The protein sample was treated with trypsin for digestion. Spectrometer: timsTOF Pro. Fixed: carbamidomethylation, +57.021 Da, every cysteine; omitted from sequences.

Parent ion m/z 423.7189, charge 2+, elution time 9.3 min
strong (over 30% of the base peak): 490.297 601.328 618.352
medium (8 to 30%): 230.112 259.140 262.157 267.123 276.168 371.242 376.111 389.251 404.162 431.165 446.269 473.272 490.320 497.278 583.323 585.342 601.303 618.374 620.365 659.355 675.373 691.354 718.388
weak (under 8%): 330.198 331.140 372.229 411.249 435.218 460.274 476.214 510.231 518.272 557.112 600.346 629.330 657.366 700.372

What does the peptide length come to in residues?
It has 7 residues.

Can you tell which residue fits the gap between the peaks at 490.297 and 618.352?
With a residue mass of 128.059, glutamine (Q) matches the gap of 128.055.

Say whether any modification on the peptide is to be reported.
Yes, report acetylation on the N-terminus.

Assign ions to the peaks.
{"230.112": "QT internal", "259.140": "y2-17", "276.168": "y2", "371.242": "y3-18", "372.229": "y3-17", "389.251": "y3", "473.272": "y4-17", "490.297": "y4", "600.346": "y5-18", "601.328": "y5-17", "618.352": "y5", "657.366": "y6-18", "675.373": "y6"}

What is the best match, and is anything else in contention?
(+42.01)-EGQTLTR
Chance of being right: 0.99

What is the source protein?
Inter-alpha-trypsin inhibitor heavy chain H3-like (LOC116041553, A0A8C9ZUM7, Sander lucioperca), residues 761 to 767 (other genes whose proteins hold it: 2).

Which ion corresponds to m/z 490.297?
The peak at m/z 490.297 belongs to y4, i.e. the last 4 residues (TLTR), charge 1+.

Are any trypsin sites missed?
No, none.

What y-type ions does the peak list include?
y2, y3, y4, y5 and y6.